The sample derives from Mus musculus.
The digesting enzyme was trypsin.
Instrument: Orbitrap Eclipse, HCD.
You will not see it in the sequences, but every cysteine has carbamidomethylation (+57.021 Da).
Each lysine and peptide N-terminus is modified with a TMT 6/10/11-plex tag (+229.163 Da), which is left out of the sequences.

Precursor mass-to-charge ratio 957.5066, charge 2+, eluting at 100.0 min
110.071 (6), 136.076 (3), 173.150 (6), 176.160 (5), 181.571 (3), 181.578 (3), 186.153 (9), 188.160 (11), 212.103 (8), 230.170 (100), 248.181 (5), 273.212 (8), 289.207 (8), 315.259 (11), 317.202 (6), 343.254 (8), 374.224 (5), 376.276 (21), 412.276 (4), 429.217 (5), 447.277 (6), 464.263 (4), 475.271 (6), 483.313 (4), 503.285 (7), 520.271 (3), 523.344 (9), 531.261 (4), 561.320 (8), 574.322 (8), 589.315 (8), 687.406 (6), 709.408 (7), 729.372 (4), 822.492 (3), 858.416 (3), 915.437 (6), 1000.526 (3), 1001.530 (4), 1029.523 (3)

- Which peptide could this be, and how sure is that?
  SGTNM[+15.9949]GEGLLGEFK (99%)

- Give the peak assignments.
  230.17 intact tag | 376.28 y1 | 523.34 y2 | 589.32 b4 | 561.32 y8 2+ | 289.21 a1 | 709.41 y4 | 317.20 b1 | 915.44 b8-CH4SO | 475.27 b3 | 447.28 a3 | 374.22 b2 | 729.37 b6-CH4SO | 858.42 b7-CH4SO | 822.49 y5

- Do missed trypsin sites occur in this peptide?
  It has none.

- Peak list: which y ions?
  y1, y2, y4, y5 and y8.

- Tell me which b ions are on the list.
  b1, b2, b3 and b4.

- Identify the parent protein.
  Diacylglycerol kinase epsilon (Dgke, Q9R1C6), residues 225 to 238 (shared; other genes: 1).